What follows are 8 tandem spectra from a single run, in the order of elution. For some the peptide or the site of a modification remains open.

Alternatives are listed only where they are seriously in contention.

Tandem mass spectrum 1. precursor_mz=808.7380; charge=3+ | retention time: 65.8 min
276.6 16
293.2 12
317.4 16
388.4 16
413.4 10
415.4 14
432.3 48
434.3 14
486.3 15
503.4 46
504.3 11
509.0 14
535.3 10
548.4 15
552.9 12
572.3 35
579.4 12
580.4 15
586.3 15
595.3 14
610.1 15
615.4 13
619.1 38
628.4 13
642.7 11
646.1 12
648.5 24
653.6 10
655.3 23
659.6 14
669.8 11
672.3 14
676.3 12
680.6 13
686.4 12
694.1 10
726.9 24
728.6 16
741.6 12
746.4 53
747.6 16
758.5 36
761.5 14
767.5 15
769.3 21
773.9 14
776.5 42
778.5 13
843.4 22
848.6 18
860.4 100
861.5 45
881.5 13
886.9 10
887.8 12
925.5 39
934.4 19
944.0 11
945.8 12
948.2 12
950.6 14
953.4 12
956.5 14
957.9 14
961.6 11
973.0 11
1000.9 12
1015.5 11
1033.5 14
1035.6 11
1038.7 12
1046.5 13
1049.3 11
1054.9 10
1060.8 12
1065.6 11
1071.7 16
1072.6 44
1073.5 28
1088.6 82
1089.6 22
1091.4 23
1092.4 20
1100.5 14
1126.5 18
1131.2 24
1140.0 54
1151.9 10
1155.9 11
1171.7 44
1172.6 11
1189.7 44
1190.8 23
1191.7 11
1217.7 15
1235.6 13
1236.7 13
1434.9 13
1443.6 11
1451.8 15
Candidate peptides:
#1 EIYEKIQEGVFDINNEAN(deam)GIK: 0.98
Modifications: deamidation on N18
Chemical formula: C107H166N26O38
Organism: Sus scrofa
Peak identities: 432.3 [y4]; 503.4 [y5]; 746.4 [y7]; 860.4 [y8]; 1088.6 [y10]; 1235.6 [y11]; 881.5 [y16++]; 535.3 [b4]; 776.5 [b6]; 1033.5 [b8]; 1189.7 [b10]; 595.3 [b10++]; 1451.8 [b12]; 961.6 [b16++]; 1140.0 [b20++]; 486.3 [y5-NH3]; 615.4 [y6-NH3]; 843.4 [y8-NH3]; 956.5 [y9-NH3]; 758.5 [b6-H2O]; 1015.5 [b8-H2O]; 1072.6 [b9-H2O]; 504.3 [y5 isotope]; 747.6 [y7 isotope]; 861.5 [y8 isotope]; 1089.6 [y10 isotope]; 1190.8 [b10 isotope]

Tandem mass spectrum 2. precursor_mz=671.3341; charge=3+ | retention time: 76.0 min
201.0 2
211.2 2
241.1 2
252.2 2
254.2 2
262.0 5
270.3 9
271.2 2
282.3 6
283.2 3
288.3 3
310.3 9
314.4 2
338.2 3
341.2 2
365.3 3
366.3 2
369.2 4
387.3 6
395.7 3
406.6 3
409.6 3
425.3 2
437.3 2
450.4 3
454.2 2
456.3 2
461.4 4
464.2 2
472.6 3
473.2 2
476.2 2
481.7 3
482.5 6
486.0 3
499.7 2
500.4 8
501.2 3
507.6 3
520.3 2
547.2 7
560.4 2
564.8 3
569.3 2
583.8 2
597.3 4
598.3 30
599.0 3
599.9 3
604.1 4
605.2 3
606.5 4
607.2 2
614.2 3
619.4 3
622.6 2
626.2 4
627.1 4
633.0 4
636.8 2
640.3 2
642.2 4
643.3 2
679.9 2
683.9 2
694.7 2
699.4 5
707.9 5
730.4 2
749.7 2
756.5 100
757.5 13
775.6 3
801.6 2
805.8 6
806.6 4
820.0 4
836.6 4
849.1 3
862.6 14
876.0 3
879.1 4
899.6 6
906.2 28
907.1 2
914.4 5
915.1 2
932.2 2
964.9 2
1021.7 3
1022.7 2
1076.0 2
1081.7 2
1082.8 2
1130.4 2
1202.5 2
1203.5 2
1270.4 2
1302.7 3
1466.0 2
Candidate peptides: no confident match

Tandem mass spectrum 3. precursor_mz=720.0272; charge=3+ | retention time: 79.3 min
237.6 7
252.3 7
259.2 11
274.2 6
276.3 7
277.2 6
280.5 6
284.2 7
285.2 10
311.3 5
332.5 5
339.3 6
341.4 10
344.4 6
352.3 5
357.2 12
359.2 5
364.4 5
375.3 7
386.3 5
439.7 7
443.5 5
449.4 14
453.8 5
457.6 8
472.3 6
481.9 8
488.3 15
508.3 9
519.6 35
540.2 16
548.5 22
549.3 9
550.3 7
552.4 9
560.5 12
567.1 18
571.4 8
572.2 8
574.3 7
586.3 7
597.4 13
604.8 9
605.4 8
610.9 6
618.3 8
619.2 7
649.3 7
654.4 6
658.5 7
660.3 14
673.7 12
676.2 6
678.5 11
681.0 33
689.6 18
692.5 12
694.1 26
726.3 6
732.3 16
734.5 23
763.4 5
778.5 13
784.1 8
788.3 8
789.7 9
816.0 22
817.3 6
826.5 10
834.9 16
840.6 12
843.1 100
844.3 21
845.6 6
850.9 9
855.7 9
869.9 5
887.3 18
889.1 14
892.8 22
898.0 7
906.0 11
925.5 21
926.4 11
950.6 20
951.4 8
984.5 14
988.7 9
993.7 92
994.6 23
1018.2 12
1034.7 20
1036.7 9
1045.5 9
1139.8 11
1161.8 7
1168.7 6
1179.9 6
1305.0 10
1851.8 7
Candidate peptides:
#1 TASN(deam)VEEAFINTAKEIYEK: 0.85
#2 another sequence or form: 0.15
Modifications: deamidation on N4
Chemical formula: C95H148N22O35
Organism: Sus scrofa
Peak identities: 276.3 [y2]; 552.4 [y4]; 681.0 [y5]; 341.4 [y5++]; 548.5 [y9++]; 604.8 [y10++]; 678.5 [y11++]; 778.5 [y13++]; 519.6 [y13+++]; 843.1 [y14++]; 892.8 [y15++]; 993.7 [y17++]; 375.3 [b4]; 732.3 [b7]; 259.2 [y2-NH3]; 984.5 [y17-H2O++]; 357.2 [b4-H2O]; 586.3 [b6-NH3]; 1045.5 [b10-H2O]

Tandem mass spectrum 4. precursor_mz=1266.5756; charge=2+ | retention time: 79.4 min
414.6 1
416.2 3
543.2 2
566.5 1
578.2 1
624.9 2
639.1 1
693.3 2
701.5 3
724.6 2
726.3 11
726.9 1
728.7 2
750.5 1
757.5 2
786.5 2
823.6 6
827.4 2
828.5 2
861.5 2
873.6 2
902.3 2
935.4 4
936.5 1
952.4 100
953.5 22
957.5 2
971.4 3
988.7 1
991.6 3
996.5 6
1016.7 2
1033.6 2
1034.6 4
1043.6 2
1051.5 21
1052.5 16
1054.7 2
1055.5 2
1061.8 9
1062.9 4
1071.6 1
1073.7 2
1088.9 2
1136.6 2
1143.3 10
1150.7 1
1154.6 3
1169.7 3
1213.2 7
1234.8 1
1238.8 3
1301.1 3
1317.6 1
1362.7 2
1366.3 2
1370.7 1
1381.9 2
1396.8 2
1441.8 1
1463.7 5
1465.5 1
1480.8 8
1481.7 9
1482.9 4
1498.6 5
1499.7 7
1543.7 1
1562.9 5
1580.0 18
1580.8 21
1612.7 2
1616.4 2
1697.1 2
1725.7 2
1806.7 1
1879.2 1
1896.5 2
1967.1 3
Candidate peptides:
#1 VFYPELGN(deam)LGC(cam)MVVPEC(cam)NNYR: 0.20
#2 VFYPELGNLGC(cam)MVVPEC(cam)NNYR picked at isotope +1: 0.15
#3 another sequence or form: 0.65
The extra dalton could be deamidation or an isotope peak.
Peak identities (first sequence): 726.3 [y5]; 952.4 [y7]; 1051.5 [y8]; 1498.6 [y12]; 1061.8 [y18++]; 1143.3 [y19++]; 1034.6 [b9]; 1481.7 [b13]; 1580.8 [b14]; 1967.1 [b17]; 935.4 [y7-NH3]; 1033.6 [y8-H2O]; 1463.7 [b13-H2O]; 1562.9 [b14-H2O]; 936.5 [y7-NH3 isotope]; 953.5 [y7 isotope]; 1052.5 [y8 isotope]; 1482.9 [b13 isotope]

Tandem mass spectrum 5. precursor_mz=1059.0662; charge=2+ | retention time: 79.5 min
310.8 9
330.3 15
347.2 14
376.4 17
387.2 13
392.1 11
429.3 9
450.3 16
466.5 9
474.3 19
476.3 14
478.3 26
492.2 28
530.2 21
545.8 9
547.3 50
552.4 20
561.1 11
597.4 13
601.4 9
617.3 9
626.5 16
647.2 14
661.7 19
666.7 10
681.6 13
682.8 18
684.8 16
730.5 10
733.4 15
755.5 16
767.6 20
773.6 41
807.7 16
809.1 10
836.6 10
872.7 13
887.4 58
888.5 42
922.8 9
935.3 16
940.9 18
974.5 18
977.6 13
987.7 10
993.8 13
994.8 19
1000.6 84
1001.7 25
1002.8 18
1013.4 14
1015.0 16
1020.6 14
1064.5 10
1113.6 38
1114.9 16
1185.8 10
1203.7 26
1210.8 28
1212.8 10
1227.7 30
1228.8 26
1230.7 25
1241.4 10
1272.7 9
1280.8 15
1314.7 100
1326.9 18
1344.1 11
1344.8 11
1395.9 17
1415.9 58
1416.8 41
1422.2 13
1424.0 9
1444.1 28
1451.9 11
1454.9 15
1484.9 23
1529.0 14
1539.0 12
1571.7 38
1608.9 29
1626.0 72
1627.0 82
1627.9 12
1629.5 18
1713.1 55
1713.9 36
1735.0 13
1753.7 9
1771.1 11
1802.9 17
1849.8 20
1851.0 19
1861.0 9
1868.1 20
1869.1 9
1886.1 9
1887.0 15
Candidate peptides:
#1 EKFSPLTSNLINLLAEN(deam)GR: 0.98
Modifications: deamidation on N17
Chemical formula: C93H153N25O31
Peak identities: 347.2 [y3]; 476.3 [y4]; 547.3 [y5]; 773.6 [y7]; 887.4 [y8]; 1000.6 [y9]; 1113.6 [y10]; 1227.7 [y11]; 1314.7 [y12]; 1415.9 [y13]; 1529.0 [y14]; 1626.0 [y15]; 1713.1 [y16]; 994.8 [y18++]; 492.2 [b4]; 1230.7 [b11]; 1344.8 [b12]; 1771.1 [b16]; 1886.1 [b17]; 530.2 [y5-NH3]; 755.5 [y7-H2O]; 1608.9 [y15-NH3]; 387.2 [b3-H2O]; 474.3 [b4-H2O]; 1212.8 [b11-H2O]; 1326.9 [b12-H2O]; 1868.1 [b17-H2O]; 888.5 [y8 isotope]; 1001.7 [y9 isotope]; 1228.8 [y11 isotope]; 1416.8 [y13 isotope]; 1627.0 [y15 isotope]; 1869.1 [b17-H2O isotope]

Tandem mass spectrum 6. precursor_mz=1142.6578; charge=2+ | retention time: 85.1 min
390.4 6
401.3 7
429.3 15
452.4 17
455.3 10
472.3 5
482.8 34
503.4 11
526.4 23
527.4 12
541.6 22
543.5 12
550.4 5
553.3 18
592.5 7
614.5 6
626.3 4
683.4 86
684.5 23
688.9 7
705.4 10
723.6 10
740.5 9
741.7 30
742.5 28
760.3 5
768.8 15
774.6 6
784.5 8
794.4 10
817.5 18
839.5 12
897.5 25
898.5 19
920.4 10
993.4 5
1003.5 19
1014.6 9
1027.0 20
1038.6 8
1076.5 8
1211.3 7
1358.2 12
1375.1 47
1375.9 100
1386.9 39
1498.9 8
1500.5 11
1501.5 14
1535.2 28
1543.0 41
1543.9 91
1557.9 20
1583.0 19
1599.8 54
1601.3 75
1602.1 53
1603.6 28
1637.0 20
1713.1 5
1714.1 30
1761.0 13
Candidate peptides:
#1 AAFPLALGPAPPALVITPPSQVR picked at isotope +1: 0.40
#2 another sequence or form: 0.60
Peak identities: 683.4 [y6]; 784.5 [y7]; 897.5 [y8]; 1375.1 [y13]; 1543.0 [y15]; 1599.8 [y16]; 1713.1 [y17]; 741.7 [b8]; 1386.9 [b15]; 1601.3 [b17]; 553.3 [b6-H2O]; 543.5 [a6]; 723.6 [b8-H2O or y14++]; 1583.0 [b17-H2O or y16-NH3]

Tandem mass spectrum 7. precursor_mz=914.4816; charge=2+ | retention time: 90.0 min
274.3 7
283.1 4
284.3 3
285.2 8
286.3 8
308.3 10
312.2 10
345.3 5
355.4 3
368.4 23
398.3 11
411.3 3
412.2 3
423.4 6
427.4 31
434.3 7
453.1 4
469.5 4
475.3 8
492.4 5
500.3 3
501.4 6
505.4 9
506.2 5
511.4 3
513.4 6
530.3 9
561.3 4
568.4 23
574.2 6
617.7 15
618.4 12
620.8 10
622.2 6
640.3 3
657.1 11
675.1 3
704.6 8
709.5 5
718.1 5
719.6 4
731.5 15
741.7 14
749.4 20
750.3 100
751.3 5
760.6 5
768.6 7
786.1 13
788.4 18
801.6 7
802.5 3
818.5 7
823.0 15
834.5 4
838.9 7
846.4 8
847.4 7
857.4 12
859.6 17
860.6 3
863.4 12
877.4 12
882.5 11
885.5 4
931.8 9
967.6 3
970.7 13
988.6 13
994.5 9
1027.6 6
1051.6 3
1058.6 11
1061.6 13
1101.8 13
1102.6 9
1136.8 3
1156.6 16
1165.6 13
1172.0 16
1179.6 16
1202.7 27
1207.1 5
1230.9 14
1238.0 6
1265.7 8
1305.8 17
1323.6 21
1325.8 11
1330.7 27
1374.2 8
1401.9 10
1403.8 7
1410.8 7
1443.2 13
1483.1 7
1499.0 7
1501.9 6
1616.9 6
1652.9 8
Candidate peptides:
#1 WAAPAQTLEQIIC(cam)AVR picked at isotope +1: 0.99
Modifications: carbamidomethylation on C13
Chemical formula: C81H131N23O23S
Peak identities: 274.3 [y2]; 345.3 [y3]; 505.4 [y4]; 618.4 [y5]; 731.5 [y6]; 859.6 [y7]; 988.6 [y8]; 1101.8 [y9]; 1202.7 [y10]; 1330.7 [y11]; 1401.9 [y12]; 1499.0 [y13]; 750.3 [y13++]; 1652.9 [b15]; 657.1 [y11-H2O++]; 709.5 [b7-NH3]; 398.3 [a4]; 860.6 [y7 isotope]; 1102.6 [y9 isotope]

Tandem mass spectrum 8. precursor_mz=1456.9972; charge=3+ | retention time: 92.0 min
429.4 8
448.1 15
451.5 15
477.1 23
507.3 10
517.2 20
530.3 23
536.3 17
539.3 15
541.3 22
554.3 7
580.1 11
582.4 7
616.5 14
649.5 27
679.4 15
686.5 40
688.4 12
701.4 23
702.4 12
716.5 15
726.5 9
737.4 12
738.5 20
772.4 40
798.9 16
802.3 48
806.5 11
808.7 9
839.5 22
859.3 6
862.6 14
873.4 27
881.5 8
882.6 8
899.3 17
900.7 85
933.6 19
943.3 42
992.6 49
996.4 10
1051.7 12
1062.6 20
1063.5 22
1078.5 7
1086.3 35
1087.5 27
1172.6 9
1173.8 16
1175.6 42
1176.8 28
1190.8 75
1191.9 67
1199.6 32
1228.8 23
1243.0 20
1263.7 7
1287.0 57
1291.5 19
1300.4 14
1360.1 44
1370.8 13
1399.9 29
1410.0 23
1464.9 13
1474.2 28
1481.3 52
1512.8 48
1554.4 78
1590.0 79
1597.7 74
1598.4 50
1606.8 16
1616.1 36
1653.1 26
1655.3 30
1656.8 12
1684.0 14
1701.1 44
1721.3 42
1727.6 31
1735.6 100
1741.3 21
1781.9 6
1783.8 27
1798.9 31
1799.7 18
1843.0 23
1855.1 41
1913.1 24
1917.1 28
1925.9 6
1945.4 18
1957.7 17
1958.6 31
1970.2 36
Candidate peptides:
#1 VASWLQTEFLSFQDGDFPTKIC(cam)DTEYVQYPN(deam)YC(cam)AFK: 0.75
#2 VASWLQTEFLSFQDGDFPTKIC(cam)DTEYVQ(deam)YPNYC(cam)AFK: 0.05
#3 another sequence or form: 0.20
Localization is not certain.
Peak identities (first sequence): 688.4 [y5]; 900.7 [y7]; 1063.5 [y8]; 1684.0 [y13]; 1798.9 [y14]; 1199.6 [y19++]; 1554.4 [y25++]; 1597.7 [y26++]; 1843.0 [y30++]; 1062.6 [b9]; 1175.6 [b10]; 1410.0 [b12]; 1653.1 [b14]; 1590.0 [b27++]; 1735.6 [b29++]; 507.3 [y4-H2O]; 882.6 [y7-H2O]; 1781.9 [y14-NH3]; 1799.7 [y14 isotope]

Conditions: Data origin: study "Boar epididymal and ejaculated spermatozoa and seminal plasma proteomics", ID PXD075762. The origin of the sample is Sus scrofa domesticus. The study characterises the proteomes of boar epididymal spermatozoa, ejaculated spermatozoa and seminal plasma to identify seminal plasma proteins bound to ejaculated sperm. Pooled samples from several boars were separated by SDS-PAGE into 20 gel bands each, and each band was analysed by nanoLC-MS/MS, in technical triplicate for the sperm samples. SDS protein extraction, SDS-PAGE (4-20%) cut into 20 bands, in-gel digestion, C18 zip-tip cleanup; nanoLC (PepMap C18 50 cm, 90 min gradient) on LTQ Orbitrap Velos, positive DDA top-20 CID. Sample details: strain: Pietrain; material: epididymal spermatozoa; health: mature fertile; fraction: gel band 14; extract: SDS extraction, SDS-PAGE in-gel tryptic digest. Peptides were produced with trypsin as the protease. Setup: LTQ Orbitrap Velos, CID. MS2 resolution: low (0.5 m/z tolerance).